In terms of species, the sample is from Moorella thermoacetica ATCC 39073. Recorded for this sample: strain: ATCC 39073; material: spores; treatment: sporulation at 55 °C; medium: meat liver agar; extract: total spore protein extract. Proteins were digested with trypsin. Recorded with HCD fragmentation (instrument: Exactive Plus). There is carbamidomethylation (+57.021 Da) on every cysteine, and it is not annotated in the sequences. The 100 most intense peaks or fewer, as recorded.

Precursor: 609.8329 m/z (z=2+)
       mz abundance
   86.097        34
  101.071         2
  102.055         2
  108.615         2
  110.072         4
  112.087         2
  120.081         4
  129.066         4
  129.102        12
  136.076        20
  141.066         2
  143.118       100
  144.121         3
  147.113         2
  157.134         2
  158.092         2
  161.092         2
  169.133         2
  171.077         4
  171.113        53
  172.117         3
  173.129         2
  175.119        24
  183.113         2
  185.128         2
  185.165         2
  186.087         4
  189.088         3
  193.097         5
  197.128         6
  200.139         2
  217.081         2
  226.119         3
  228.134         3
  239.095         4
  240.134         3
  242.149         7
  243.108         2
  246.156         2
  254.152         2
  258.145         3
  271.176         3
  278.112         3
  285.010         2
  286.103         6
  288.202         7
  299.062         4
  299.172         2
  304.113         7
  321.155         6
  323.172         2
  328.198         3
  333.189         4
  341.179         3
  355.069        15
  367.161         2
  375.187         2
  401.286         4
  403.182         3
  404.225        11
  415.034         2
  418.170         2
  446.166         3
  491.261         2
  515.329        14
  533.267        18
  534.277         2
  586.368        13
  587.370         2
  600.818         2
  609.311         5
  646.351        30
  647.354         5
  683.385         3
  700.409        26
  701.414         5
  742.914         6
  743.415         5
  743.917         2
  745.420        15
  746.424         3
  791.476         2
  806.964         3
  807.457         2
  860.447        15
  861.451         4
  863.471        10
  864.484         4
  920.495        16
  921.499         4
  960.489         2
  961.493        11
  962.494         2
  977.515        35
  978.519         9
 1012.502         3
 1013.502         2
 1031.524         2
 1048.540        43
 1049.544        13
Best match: GLAGGYNANLIR
Confidence: high, 99%
Modified residues: none | Monoisotopic mass: 1217.6517 Da | Precursor error: -0.3 ppm | Intensity explained: 55% | Neutral mass: 1217.651 Da | Order taken from the database: G1-L2
Peaks accounted for: 143.118 is a2 | 171.113 is b2 | 977.515 is y9 | 86.097 is immonium L/I | 700.409 is y6 | 175.119 is y1 | 136.076 is immonium Y | 920.495 is y8 | 515.329 is y4 | 586.368 is y5 | 863.471 is y7 | 978.519 is y9 13C | 288.202 is y2 | 242.149 is b3 | 701.414 is y6 13C | 921.499 is y8 13C | 186.087 is int(NA) | 401.286 is y3 | 129.066 is int(AG) | 271.176 is y2-17 | 683.385 is y6-17 | 144.121 is a2 13C | 228.134 is int(NL) | 172.117 is b2 13C | 278.112 is int(YN) | 299.172 is b4 | 101.071 is int(AG-28) | 158.092 is y1-17 | 112.087 is immonium R-17 | 587.370 is y5 13C | 200.139 is int(NL-28) | 185.128 is int(LA) | 157.134 is int(LA-28) | 1031.524 is y10-17 | 960.489 is y9-17
Further peaks fit a co-eluting peptide: GISTDVLEASAR [z=2] - 246.156 is y2 | 258.145 is b3 | 333.189 is y3 | 404.225 is y4 | 533.267 is y5 | 646.351 is y6 | 745.420 is y7 | 860.447 is y8 | 961.493 is y9